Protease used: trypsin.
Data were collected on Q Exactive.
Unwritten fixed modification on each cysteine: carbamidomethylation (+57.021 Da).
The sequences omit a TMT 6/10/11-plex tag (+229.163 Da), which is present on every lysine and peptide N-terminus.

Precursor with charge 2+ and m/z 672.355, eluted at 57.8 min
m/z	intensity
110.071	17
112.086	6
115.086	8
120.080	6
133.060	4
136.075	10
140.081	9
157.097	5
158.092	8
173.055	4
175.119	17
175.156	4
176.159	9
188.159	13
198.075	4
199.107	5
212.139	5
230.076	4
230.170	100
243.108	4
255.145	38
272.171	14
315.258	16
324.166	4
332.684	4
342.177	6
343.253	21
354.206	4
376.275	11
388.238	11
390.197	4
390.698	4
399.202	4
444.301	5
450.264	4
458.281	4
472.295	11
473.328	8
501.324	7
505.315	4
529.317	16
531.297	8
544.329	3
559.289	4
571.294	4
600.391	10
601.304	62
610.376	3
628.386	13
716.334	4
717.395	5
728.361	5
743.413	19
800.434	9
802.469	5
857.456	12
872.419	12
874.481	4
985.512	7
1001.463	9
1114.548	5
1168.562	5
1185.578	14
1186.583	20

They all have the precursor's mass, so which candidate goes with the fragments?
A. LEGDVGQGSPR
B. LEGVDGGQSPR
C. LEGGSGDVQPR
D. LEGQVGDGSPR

LEGVDGGQSPR, labeled B.

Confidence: 0.90
Annotated peaks: cleaved tag at 230.170, y6+ at 601.304, y2-NH3+ at 255.145, b1+ at 343.253, b5+ at 743.413, y1+ at 175.119, b3+ at 529.317, a1+ at 315.258, y2+ at 272.171, b4+ at 628.386, y9+ at 872.419, b7+ at 857.456, b2+ at 472.295, a4+ at 600.391, y10+ at 1001.463, b6+ at 800.434, y1-NH3+ at 158.092, a3+ at 501.324, b8+ at 985.512, y3-NH3+ at 342.177, immonium R-NH3 at 112.086, a2+ at 444.301, GV internal at 157.097, y8-H2O++ at 399.202, DGG internal at 230.076, DG internal at 173.055, y7+ at 716.334, GGQ internal at 243.108, b4-H2O+ at 610.376